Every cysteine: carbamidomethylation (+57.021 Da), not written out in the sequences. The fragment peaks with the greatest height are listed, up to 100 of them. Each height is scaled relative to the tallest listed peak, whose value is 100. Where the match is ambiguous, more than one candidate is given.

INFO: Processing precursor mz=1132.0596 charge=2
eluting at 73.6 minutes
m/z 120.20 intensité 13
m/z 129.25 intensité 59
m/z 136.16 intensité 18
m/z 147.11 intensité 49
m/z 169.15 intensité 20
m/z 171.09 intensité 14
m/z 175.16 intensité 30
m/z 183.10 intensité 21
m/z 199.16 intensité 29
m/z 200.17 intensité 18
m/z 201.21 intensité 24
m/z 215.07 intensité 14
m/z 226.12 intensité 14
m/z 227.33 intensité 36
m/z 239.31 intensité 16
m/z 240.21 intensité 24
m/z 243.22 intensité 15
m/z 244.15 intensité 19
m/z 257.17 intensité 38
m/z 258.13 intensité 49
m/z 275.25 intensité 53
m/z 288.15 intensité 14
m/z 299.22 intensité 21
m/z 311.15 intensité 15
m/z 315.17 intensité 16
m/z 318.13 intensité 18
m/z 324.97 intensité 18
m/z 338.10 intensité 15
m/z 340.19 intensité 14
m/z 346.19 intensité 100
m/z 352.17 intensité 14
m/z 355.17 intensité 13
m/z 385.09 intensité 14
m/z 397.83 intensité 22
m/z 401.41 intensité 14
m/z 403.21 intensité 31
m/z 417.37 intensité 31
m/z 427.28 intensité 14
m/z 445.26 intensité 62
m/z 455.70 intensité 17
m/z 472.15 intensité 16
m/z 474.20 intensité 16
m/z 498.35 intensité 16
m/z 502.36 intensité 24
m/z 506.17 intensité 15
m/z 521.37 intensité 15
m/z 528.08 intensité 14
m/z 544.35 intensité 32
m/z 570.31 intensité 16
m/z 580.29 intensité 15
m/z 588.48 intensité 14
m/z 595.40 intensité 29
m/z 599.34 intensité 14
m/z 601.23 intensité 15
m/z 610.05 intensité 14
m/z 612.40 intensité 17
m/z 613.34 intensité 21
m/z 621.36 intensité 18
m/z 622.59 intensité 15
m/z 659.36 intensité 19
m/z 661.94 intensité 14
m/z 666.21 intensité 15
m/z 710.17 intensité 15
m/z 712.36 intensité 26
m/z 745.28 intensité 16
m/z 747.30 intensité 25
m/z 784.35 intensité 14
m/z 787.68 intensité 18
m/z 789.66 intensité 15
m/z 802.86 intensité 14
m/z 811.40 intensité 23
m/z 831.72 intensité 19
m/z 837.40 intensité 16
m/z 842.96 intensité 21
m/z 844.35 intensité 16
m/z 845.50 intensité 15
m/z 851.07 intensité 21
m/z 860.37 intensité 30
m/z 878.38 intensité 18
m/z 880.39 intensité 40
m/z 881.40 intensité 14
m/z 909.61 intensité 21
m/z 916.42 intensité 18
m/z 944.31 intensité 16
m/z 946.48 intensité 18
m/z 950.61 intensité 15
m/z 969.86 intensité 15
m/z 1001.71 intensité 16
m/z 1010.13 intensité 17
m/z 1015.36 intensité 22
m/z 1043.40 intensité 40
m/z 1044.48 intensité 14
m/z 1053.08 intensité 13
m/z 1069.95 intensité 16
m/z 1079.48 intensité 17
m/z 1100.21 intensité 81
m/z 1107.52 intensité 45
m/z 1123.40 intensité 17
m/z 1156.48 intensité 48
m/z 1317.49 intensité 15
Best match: LLW(kyn)M(ox)QDHYPLTADDVVAQK - 0.90
Molecular formula: C101H155N25O32S | Mass error: +2.5 ppm | Bonds covered: 11 of 18 | Observed mass: 2262.105 Da
Fragment annotation:
147.11  y1
275.25  y2
346.19  y3
445.26  y4
544.35  y5
659.36  y6
946.48  y9
1156.48  y11
227.33  b2
417.37  b3
944.31  b7
1107.52  b8
257.17  y2-H2O
258.13  y2-NH3
427.28  y4-H2O
199.16  a2
916.42  a7
1079.48  a8
136.16  imm. Y

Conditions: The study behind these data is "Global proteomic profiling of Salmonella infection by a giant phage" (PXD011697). Derived from Salmonella phage SPN3US. The sample: material: cells; medium: M9CA medium with glucose. The protease here was trypsin. Run on Orbitrap Fusion Lumos. Fragment tolerance: 0.5 m/z.